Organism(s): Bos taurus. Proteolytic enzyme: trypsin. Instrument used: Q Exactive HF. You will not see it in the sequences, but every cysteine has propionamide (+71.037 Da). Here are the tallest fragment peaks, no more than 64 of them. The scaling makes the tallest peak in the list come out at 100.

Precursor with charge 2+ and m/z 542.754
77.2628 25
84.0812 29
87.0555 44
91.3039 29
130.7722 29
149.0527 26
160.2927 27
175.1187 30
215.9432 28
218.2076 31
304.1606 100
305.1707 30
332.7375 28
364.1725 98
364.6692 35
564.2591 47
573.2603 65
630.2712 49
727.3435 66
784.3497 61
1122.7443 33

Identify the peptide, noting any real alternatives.
VSNGPGPGDER (confidence 0.99)

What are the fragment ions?
* 87.0555 = immonium N
* 175.1187 = y1
* 304.1606 = y2
* 364.1725 = y7++
* 573.2603 = y5
* 727.3435 = y7
* 784.3497 = y8

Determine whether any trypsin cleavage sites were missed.
No missed sites.

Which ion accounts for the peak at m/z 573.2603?
That peak, m/z 573.2603, is y5: the last 5 residues (PGDER), charge 1+.

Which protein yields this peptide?
BH3-interacting domain death agonist (BID, F6QP63), residues 37 to 47.

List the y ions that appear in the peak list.
y1, y2, y5, y7 and y8.